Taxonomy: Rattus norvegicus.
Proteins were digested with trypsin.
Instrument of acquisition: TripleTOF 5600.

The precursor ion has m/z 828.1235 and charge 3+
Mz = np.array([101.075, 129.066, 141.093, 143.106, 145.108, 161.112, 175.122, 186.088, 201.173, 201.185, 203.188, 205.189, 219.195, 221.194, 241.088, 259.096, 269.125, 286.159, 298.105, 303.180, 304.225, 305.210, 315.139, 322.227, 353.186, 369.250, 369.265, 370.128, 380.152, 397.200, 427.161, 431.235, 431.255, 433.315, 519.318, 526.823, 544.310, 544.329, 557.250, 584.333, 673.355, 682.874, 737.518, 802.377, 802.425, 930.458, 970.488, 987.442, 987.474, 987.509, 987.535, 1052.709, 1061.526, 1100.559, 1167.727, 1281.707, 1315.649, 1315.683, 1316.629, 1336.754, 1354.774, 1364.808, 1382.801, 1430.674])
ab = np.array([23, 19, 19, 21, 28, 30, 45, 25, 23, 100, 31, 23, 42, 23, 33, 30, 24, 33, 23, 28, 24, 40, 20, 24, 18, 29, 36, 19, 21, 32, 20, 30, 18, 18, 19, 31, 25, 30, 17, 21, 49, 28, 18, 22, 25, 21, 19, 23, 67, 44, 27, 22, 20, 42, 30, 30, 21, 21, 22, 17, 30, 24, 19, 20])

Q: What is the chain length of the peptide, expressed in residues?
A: The peptide is 16 residues long.

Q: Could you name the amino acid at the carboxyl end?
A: R, arginine.

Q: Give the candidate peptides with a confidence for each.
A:
  [+304.2054]-K[+304.2054]LSDDNTIGQEEIQQR - 99%

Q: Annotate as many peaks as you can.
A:
175.12 → y1
303.18 → y2
305.21 → cleaved tag
369.27 → b1(2+)
431.24 → y3
526.82 → b4(2+)
544.33 → y4
584.33 → b5(2+)
673.36 → y5
682.87 → b7-18(2+)
737.52 → b1
930.46 → y7
987.47 → y8
1100.56 → y9
1281.71 → b6
1315.65 → y11
1354.77 → a7
1382.80 → b7
1430.67 → y12